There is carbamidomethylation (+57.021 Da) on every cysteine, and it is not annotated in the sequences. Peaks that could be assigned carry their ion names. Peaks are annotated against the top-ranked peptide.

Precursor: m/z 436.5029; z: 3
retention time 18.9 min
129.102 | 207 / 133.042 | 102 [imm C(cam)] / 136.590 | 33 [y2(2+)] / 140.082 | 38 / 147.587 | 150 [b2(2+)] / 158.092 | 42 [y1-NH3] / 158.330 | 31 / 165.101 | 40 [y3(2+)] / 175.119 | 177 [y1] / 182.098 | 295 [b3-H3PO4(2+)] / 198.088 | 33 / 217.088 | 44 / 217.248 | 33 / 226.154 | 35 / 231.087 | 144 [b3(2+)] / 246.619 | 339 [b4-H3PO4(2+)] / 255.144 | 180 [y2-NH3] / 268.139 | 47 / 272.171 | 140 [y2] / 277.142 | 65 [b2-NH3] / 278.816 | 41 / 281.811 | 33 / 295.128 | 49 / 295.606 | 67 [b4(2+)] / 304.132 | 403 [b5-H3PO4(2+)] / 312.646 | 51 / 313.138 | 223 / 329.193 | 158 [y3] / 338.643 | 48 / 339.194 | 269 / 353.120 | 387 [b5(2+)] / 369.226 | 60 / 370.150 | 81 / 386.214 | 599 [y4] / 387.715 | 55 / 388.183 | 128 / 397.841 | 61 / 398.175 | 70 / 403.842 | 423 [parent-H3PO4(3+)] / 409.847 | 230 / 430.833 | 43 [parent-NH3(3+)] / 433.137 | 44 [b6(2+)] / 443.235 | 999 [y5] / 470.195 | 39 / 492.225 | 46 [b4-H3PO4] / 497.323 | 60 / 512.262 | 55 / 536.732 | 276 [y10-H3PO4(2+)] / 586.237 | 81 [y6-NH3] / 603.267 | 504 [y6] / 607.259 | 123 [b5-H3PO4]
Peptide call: HRS(ph)EDCGGGPR
Posterior probability: 99%
Runners-up: none
Formula: C46H75N20O21PS
Theoretical neutral mass: 1306.4874 Da
Precursor mass error: -0.4 ppm
Backbone bonds with an ion: 9 of 10
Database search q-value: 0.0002
Source protein: Transcription factor 20 (TCF20, Q9UGU0)
Position in protein: 1790-1800
Taxon: Homo sapiens
Precursor neutral mass: 1306.487 Da
Order not fixed by the main ion series: H1-R2

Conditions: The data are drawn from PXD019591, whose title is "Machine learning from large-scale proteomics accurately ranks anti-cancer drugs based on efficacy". Taxon: Homo sapiens. Conditions of this sample: material: cancer cell line. Digestion enzyme: trypsin. Instrument used: Q Exactive Plus.